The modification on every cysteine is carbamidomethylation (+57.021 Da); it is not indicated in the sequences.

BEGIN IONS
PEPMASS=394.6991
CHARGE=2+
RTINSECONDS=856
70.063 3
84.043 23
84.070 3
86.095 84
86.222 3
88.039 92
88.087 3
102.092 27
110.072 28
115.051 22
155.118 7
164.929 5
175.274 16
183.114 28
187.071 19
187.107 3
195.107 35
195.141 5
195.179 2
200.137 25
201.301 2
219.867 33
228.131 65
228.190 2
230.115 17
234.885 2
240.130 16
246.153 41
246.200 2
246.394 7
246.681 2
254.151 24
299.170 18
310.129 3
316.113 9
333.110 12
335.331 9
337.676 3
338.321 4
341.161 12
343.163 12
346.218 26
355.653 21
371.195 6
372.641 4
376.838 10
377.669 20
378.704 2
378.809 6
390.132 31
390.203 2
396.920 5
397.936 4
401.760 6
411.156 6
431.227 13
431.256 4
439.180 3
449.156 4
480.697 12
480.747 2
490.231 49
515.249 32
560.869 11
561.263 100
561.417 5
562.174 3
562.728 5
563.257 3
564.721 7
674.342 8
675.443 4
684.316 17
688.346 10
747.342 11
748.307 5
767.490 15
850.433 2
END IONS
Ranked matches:
#1 NLADEAR (90%)
PTMs: none | Elemental formula: C31H53N11O13 | Mass error: +1.5 ppm | Bonds covered: 4 of 6 | Observed mass: 787.384 Da | Residues whose order the peaks leave open: D4-E5, A6-R7
What each peak is: imm. E-H2O = 84.043 | imm. L/I = 86.095 | imm. D = 88.039 | a2+ = 200.137 | b2+ = 228.131 | y2+ = 246.153 | b3+ = 299.170 | int. ADE = 316.113 | y6++ = 337.676 | y4+ = 490.231 | y5+ = 561.263 | y6+ = 674.342

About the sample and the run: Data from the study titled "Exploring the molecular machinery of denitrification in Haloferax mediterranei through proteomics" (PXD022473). The sample material stems from Haloferax mediterranei ATCC 33500. Sample conditions: strain: R-4 (ATCC 33500); material: membrane fraction (detergent micelles); genotype: wild type; treatment: anaerobic with 50 mM nitrate (denitrifying); time: 6 days anaerobic incubation; medium: 20% salt water with 0.5% yeast extract; extract: Triton X-100 solubilised membrane proteins; method: reversed-phase peptide LC, positive ESI QTOF, Auto MS/MS. Protease for the digest: trypsin. Fragmentation | CID.